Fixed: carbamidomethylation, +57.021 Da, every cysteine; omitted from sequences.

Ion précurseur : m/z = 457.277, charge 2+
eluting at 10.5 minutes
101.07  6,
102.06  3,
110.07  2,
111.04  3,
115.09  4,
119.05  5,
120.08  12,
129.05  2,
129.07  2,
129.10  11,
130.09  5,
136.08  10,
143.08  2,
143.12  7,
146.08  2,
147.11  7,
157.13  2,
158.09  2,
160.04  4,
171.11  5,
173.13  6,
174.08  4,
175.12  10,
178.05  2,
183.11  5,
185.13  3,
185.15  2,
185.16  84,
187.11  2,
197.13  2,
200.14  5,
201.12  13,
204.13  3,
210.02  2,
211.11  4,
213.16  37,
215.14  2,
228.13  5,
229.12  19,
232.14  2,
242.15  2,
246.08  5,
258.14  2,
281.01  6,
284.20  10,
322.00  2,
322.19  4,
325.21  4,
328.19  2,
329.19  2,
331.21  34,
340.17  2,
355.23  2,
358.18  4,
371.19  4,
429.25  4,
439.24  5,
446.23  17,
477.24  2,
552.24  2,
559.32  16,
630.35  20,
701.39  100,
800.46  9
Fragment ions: internal-AA-CO (115.09), internal-AA (143.08), internal-VA-CO (143.12), internal-AI-CO (157.13), y1-NH3 (158.09), internal-VA (171.11), y1 (175.12), internal-AI (185.13), a2 (185.16), internal-ID-CO (201.12), b2 (213.16), internal-ID (229.12), y2 (232.14), internal-VAA (242.15), b3 (284.20), internal-IDV (328.19), y3 (331.21), b4 (355.23), internal-AAID (371.19), y4 (446.23), y5 (559.32), y6 (630.35), y7 (701.39), y8 (800.46)
Sequence: LVAAIDVGR, 99%
Modified residues: none
Elemental formula: C40H72N12O12
Matched intensity: 71%
Bond coverage: 8 of 8
From protein: Acyl-coenzyme A oxidase (DDB_G0286669, Q54LF1)
Protein positions: 425-433
Species: Dictyostelium discoideum

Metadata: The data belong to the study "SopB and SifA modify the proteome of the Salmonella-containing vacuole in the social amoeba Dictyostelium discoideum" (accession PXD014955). Species listed for the study: Dictyostelium discoideum and Salmonella enterica subsp. enterica serovar Typhimurium str. 14028S. Sample conditions: fraction: gel slice 4. Digest: trypsin. Mass spectrometer Q Exactive, fragmentation HCD.